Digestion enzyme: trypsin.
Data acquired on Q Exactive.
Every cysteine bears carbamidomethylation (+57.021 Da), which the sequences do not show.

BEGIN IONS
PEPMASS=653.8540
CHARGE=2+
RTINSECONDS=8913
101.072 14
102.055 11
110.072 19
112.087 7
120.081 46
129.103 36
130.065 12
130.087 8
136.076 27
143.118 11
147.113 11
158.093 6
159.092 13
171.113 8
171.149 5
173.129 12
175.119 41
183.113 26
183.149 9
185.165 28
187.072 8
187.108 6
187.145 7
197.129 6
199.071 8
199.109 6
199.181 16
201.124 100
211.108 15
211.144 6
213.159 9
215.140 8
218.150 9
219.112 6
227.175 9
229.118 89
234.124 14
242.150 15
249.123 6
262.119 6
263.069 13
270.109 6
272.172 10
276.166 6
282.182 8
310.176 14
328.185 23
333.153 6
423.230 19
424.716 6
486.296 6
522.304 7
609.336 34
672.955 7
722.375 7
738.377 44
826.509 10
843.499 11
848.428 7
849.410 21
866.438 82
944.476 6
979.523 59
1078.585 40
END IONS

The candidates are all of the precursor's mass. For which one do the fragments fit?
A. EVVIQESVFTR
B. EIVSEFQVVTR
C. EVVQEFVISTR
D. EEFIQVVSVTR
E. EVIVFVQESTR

Answer: A

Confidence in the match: almost certain
Annotated peaks: immonium Q = 101.072, a1 = 102.055, immonium R-NH3 = 112.087, immonium F = 120.081, y1-NH3 = 158.093, y1 = 175.119, int(VI-CO) = 185.165, int(SV) = 187.108, a2 = 201.124, b2-H2O = 211.108, int(VI) = 213.159, b2 = 229.118, int(IQ) = 242.150, int(FT) = 249.123, y2 = 276.166, b3-H2O = 310.176, b3 = 328.185, y3 = 423.230, y7-H2O++ = 424.716, y4 = 522.304, y5 = 609.336, y6 = 738.377, y7-H2O = 848.428, y7-NH3 = 849.410, y7 = 866.438, y8 = 979.523, y9 = 1078.585